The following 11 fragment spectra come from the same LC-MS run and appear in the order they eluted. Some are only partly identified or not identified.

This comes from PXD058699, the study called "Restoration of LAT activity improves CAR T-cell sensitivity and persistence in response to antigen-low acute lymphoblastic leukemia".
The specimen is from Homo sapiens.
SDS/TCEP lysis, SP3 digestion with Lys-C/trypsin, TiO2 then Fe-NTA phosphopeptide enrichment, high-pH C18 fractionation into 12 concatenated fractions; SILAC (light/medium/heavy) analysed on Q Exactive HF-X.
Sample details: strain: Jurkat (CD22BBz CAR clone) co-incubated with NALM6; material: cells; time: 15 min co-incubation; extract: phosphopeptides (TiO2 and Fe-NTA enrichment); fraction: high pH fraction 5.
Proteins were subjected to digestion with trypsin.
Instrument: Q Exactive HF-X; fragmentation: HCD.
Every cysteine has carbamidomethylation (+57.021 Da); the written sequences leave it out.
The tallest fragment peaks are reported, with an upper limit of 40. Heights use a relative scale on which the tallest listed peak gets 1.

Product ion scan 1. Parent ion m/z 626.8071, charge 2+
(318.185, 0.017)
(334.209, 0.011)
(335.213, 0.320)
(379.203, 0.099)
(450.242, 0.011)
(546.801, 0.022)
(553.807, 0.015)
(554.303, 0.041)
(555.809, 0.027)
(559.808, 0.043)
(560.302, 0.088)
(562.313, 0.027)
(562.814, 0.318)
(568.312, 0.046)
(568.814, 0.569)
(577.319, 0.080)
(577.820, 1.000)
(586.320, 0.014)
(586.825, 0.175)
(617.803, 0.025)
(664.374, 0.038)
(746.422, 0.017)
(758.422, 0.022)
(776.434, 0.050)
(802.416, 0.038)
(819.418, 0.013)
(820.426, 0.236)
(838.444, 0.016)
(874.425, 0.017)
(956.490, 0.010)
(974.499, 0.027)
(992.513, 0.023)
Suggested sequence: R[+6.0201]TDALTSS[+79.9663]PGR[+6.0201]
Conf.: 85%
Not ruled out: R[+6.0201]TDALTS[+79.9663]SPGR[+6.0201], probability 10%
Explained intensity: 54%
Identified fragments (top candidate): y3-NH3+ at 318.185 | y3+ at 335.213 | b3+ at 379.203 | b4+ at 450.242 | precursor-H3PO4++ at 577.820 | precursor-H2O++ at 617.803 | b6+ at 664.374 | y8-H3PO4+ at 776.434 | b8-H3PO4+ at 820.426 | y8+ at 874.425 | b10-H3PO4+ at 974.499 | y10-H3PO4+ at 992.513

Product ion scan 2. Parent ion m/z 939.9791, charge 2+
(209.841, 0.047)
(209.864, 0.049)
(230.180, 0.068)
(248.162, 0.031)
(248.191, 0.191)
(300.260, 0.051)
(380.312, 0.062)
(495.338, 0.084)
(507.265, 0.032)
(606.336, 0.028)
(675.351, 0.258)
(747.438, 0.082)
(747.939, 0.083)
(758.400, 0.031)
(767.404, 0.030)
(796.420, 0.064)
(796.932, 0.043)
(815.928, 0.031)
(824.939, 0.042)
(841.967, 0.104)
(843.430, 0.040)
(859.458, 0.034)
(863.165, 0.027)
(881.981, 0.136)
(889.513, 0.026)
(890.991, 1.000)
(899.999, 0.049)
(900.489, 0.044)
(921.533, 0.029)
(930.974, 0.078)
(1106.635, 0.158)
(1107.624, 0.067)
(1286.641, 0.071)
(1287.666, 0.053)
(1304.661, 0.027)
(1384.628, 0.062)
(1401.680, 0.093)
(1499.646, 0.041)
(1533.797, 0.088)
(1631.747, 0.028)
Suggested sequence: TADGR[+6.0201]VS[+79.9663]PAGGTLDDK[+4.0251]PK[+4.0251]
Conf.: 99%
Explained intensity: 75%
Identified fragments: y2-H2O+ at 230.180 | y2+ at 248.191 | y3+ at 380.312 | y4+ at 495.338 | b5+ at 507.265 | b6+ at 606.336 | b7-H3PO4+ at 675.351 | y15-H3PO4++ at 747.438 | y15-H3PO4++ iso1 at 747.939 | b16-H3PO4++ at 767.404 | y15++ at 796.420 | b17-H3PO4++ at 815.928 | b9-H3PO4+ at 843.430 | precursor-H3PO4++ at 890.991 | precursor-H2O++ at 930.974 | y11+ at 1106.635 | b14-H3PO4+ at 1286.641 | b14+ at 1384.628 | b15-H3PO4+ at 1401.680 | b15+ at 1499.646 | b16-H3PO4+ at 1533.797 | b16+ at 1631.747

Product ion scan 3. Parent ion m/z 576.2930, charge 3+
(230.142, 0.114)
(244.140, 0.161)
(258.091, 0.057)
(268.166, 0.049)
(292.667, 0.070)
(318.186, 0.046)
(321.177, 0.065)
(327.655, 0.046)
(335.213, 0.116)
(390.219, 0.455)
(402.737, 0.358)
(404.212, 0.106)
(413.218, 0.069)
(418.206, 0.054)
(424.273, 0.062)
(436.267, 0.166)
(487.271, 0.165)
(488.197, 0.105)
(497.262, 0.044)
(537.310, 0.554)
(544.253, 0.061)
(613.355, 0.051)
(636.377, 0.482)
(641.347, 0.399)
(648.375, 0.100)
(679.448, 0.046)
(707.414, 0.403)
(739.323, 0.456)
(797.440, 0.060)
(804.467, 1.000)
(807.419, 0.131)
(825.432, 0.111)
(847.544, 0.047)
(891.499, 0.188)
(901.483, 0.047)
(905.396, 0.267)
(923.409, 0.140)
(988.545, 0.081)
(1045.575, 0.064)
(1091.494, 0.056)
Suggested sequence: SR[+6.0201]AS[+79.9663]PPGPSPAVTTGPR[+6.0201]
Conf.: 90%
Not ruled out: S[+79.9663]R[+6.0201]ASPPGPSPAVTTGPR[+6.0201], probability 5%
Explained intensity: 84%
Identified fragments (top candidate): b5-H3PO4++ at 244.140 | PAV internal at 268.166 | b6-H3PO4++ at 292.667 | y3-NH3+ at 318.186 | b7-H3PO4++ at 321.177 | y3+ at 335.213 | b4-H3PO4+ at 390.219 | y8++ at 402.737 | b9-H3PO4++ at 413.218 | b5-H3PO4+ at 487.271 | b4+ at 488.197 | b11-H3PO4++ at 497.262 | y5+ at 537.310 | y6+ at 636.377 | b7-H3PO4+ at 641.347 | y7+ at 707.414 | b7+ at 739.323 | y8+ at 804.467 | b9-H3PO4+ at 825.432 | y9+ at 891.499 | b9-H2O+ at 905.396 | b9+ at 923.409 | y10+ at 988.545 | y11+ at 1045.575 | b11+ at 1091.494

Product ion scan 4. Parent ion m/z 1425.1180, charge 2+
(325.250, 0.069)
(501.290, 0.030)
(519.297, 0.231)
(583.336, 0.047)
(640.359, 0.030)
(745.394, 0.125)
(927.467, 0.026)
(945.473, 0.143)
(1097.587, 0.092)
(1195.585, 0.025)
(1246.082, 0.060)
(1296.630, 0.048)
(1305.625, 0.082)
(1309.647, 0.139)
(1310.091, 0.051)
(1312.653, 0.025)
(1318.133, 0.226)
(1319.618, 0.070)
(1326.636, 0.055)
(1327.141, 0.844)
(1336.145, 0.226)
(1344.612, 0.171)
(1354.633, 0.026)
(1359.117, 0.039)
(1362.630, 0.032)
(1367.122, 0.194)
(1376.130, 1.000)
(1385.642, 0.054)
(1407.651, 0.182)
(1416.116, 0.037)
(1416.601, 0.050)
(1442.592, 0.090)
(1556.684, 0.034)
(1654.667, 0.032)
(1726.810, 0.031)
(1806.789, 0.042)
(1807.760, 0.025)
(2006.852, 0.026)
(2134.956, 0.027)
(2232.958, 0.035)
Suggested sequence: R[+6.0201]R[+6.0201]EEGPPPPS[+79.9663]PDGASS[+79.9663]DAEPEPPSGR[+6.0201]
Conf.: 55%
Not ruled out: R[+6.0201]R[+6.0201]EEGPPPPS[+79.9663]PDGAS[+79.9663]SDAEPEPPSGR[+6.0201], probability 35%
Identified fragments (top candidate): b2+ at 325.250 | y5-H2O+ at 501.290 | y5+ at 519.297 | b4+ at 583.336 | b5+ at 640.359 | y7+ at 745.394 | y9-H2O+ at 927.467 | y9+ at 945.473 | b10-H3PO4+ at 1097.587 | y14-H3PO4+ at 1344.612 | precursor-H3PO4++ at 1376.130 | b12+ at 1407.651 | precursor-H2O++ at 1416.116 | precursor-NH3++ at 1416.601 | y14+ at 1442.592 | y16-H3PO4+ at 1556.684 | y16+ at 1654.667 | b17-H3PO4+ at 1806.789 | b19-H3PO4+ at 2006.852 | b21-H3PO4+ at 2232.958

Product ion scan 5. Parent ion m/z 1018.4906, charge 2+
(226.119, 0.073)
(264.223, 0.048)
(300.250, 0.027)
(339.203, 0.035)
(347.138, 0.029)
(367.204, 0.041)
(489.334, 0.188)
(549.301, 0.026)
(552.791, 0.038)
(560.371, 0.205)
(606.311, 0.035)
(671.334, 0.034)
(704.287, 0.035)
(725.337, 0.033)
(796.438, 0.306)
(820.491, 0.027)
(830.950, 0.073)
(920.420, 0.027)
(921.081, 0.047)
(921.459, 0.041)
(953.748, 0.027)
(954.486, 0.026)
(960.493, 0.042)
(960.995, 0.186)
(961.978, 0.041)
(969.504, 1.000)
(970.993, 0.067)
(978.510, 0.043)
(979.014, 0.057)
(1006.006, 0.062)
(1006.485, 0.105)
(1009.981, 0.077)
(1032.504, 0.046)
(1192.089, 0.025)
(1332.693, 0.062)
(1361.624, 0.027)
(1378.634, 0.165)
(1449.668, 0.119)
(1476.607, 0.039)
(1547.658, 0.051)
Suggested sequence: NYS[+79.9663]PR[+6.0201]PESGTVSDAPQLK[+4.0251]
Conf.: 75%
Identified fragments: PQ internal at 226.119 | y2+ at 264.223 | PQL internal at 339.203 | b3-H3PO4+ at 347.138 | y4+ at 489.334 | y5+ at 560.371 | b5-H3PO4+ at 606.311 | b5+ at 704.287 | b14-H3PO4++ at 725.337 | y15++ at 796.438 | y16-H3PO4++ at 830.950 | precursor-H3PO4++ at 969.504 | precursor-NH3++ at 1009.981 | y13+ at 1332.693 | b13-H3PO4+ at 1378.634 | b14-H3PO4+ at 1449.668 | b13+ at 1476.607 | b14+ at 1547.658

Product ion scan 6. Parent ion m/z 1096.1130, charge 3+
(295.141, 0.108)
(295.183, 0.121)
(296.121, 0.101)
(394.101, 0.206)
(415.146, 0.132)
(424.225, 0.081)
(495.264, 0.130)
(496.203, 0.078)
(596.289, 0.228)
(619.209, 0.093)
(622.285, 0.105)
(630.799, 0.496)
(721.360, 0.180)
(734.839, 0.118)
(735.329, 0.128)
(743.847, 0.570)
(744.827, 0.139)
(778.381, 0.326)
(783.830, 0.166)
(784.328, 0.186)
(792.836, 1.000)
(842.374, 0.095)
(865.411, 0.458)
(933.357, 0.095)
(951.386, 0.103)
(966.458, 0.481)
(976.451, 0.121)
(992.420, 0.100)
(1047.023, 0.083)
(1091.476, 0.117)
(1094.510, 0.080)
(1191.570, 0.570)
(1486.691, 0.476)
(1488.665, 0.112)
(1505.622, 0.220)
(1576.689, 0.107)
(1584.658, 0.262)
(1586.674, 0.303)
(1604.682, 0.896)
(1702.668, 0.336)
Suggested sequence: S[+79.9663]SEEVDGQHPAQEEVPES[+79.9663]PQTSGPEAENR[+6.0201]
Conf.: 70%
Not ruled out: SS[+79.9663]EEVDGQHPAQEEVPES[+79.9663]PQTSGPEAENR[+6.0201], probability 30%
Identified fragments (top candidate): y2+ at 295.183 | PES[+79.9663] internal at 394.101 | b4-H3PO4+ at 415.146 | y3+ at 424.225 | y4+ at 495.264 | y11++ at 596.289 | PES[+79.9663]PQ internal at 619.209 | y12-H3PO4++ at 630.799 | y6+ at 721.360 | y14-H3PO4++ at 743.847 | y7+ at 778.381 | y14-H2O++ at 783.830 | y14-NH3++ at 784.328 | y14++ at 792.836 | y15++ at 842.374 | y8+ at 865.411 | b9-H3PO4+ at 951.386 | y9+ at 966.458 | y10+ at 1094.510 | y11+ at 1191.570 | y14-H3PO4+ at 1486.691 | b14-H3PO4+ at 1505.622 | y14+ at 1584.658 | b15-H3PO4+ at 1604.682 | b15+ at 1702.668

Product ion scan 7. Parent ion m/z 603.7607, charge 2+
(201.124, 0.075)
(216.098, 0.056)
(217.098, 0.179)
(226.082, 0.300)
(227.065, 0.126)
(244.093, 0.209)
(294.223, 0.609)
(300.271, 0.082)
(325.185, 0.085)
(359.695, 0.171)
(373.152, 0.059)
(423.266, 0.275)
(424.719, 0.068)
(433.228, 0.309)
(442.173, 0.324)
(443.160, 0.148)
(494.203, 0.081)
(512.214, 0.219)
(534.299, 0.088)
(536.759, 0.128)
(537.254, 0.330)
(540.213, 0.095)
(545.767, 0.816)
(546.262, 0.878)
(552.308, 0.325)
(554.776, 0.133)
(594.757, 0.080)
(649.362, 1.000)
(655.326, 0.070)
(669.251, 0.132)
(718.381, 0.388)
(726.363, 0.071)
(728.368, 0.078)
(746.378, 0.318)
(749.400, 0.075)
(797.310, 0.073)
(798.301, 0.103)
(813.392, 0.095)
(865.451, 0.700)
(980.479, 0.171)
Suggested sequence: QDFS[+79.9663]PEELR[+6.0201]
Conf.: 99%
Explained intensity: 53%
Identified fragments: a2+ at 216.098 | b2-H2O+ at 226.082 | b2-NH3+ at 227.065 | b2+ at 244.093 | y2+ at 294.223 | y5++ at 325.185 | y6-H3PO4++ at 359.695 | b3-H2O+ at 373.152 | y3+ at 423.266 | y7-H3PO4++ at 433.228 | y4-H2O+ at 534.299 | y4+ at 552.308 | precursor-H3PO4++ at 554.776 | precursor-H2O++ at 594.757 | y5+ at 649.362 | y6-H3PO4+ at 718.381 | y7-H3PO4+ at 865.451 | y8-H3PO4+ at 980.479

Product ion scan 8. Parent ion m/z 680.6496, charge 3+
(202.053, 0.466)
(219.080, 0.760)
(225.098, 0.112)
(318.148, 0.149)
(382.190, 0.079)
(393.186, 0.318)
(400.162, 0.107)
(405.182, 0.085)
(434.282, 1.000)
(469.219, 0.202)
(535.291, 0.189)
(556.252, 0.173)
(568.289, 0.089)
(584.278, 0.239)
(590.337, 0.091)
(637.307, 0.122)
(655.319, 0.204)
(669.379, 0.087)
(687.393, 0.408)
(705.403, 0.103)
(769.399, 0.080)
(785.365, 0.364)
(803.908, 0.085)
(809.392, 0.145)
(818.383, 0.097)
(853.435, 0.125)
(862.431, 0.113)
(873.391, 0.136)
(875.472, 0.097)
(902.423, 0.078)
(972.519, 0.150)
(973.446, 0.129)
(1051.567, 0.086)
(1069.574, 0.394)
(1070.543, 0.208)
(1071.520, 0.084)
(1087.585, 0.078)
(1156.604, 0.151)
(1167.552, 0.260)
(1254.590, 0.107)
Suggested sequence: AM[+15.9949]VSPFHSPPSTPSS[+79.9663]PGVR[+6.0201]
Conf.: 85%
Not ruled out: AM[+15.9949]VSPFHSPPSTPS[+79.9663]SPGVR[+6.0201], probability 15%
Explained intensity: 73%
Identified fragments (top candidate): b2+ at 219.080 | HS internal at 225.098 | b3+ at 318.148 | PFH internal at 382.190 | y7++ at 393.186 | b4+ at 405.182 | y4+ at 434.282 | SPFH internal at 469.219 | y11-H3PO4++ at 535.291 | y11++ at 584.278 | y6-H3PO4+ at 590.337 | y7-H3PO4+ at 687.393 | y15-H3PO4++ at 769.399 | y7+ at 785.365 | b8-CH4SO+ at 809.392 | y15++ at 818.383 | b8+ at 873.391 | y9-H3PO4+ at 875.472 | y17-H2O++ at 902.423 | y10-H3PO4+ at 972.519 | y9+ at 973.446 | y11-H3PO4+ at 1069.574 | y12-H3PO4+ at 1156.604 | y11+ at 1167.552 | y12+ at 1254.590

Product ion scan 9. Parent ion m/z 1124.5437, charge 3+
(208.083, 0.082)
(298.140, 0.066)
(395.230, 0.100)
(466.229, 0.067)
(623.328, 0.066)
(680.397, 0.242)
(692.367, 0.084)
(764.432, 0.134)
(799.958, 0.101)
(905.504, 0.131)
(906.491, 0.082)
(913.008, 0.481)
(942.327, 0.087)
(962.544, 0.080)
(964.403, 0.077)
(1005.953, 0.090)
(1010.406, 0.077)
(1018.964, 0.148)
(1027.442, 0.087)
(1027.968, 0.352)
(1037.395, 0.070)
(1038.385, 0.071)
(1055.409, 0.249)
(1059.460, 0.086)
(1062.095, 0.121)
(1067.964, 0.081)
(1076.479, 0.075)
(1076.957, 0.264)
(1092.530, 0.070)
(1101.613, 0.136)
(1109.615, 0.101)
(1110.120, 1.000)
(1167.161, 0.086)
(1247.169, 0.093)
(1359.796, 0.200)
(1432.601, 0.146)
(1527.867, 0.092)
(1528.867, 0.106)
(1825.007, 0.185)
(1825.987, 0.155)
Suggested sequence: GDQES[+79.9663]PDACLPPTVPEAPAPPQK[+4.0251]PLNSQSQK[+4.0251]
Conf.: 90%
Explained intensity: 55%
Identified fragments: PEA internal at 298.140 | PPTV internal at 395.230 | PEAPA internal at 466.229 | y12++ at 680.397 | y15++ at 799.958 | y8+ at 905.504 | y17++ at 913.008 | b9-H3PO4+ at 942.327 | y18++ at 962.544 | b10-H3PO4+ at 1055.409 | y21-NH3++ at 1101.613 | y21++ at 1110.120 | y12+ at 1359.796 | y14+ at 1527.867 | y14+ iso1 at 1528.867 | y17+ at 1825.007

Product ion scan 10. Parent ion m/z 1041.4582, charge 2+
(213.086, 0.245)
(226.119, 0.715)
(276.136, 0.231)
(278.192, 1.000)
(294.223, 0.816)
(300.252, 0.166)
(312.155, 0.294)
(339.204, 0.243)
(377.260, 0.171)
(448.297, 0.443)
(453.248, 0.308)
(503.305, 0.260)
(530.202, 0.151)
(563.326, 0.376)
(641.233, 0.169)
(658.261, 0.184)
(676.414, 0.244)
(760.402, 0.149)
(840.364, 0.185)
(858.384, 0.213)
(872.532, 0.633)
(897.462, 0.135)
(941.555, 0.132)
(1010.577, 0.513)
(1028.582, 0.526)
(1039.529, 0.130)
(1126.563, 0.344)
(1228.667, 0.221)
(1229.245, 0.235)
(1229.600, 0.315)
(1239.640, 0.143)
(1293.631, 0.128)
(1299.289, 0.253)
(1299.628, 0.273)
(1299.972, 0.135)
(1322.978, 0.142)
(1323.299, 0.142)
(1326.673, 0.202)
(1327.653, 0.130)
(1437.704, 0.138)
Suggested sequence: AGMS[+79.9663]SNQSISS[+79.9663]PVLDAVPR[+6.0201]
Conf.: 60%
Not ruled out: AGMSS[+79.9663]NQSISS[+79.9663]PVLDAVPR[+6.0201], probability 40%
Identified fragments (top candidate): y2+ at 278.192 | y3+ at 377.260 | y4+ at 448.297 | b6-H3PO4+ at 530.202 | y5+ at 563.326 | b7-H3PO4+ at 658.261 | y6+ at 676.414 | b9-H3PO4+ at 858.384 | y8+ at 872.532 | y9-H3PO4+ at 941.555 | y10-H3PO4+ at 1028.582 | y9+ at 1039.529 | y10+ at 1126.563 | y11+ at 1239.640 | y12+ at 1326.673 | y13-NH3+ at 1437.704

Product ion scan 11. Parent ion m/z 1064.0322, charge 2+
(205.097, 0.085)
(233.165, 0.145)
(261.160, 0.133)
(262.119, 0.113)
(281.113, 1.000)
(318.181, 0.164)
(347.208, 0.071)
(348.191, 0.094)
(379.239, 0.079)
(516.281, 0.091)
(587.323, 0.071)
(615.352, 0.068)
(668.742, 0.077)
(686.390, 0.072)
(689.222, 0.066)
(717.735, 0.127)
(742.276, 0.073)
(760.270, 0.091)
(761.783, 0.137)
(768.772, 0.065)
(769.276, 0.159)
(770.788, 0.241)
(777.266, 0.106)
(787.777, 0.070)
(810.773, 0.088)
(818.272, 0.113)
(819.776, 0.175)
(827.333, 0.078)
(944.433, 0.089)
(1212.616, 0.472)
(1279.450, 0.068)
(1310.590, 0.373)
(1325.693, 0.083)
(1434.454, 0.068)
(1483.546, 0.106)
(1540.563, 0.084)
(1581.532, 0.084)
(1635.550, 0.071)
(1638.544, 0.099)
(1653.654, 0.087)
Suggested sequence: SFLVASVLPGPDGNINS[+79.9663]PTR[+6.0201]
Conf.: 90%
Explained intensity: 24%
Identified fragments: b3+ at 348.191 | y3+ at 379.239 | b6-H2O+ at 587.323 | b7-H2O+ at 686.390 | y8+ at 944.433 | y12-H3PO4+ at 1212.616 | y12+ at 1310.590 | y13-H3PO4+ at 1325.693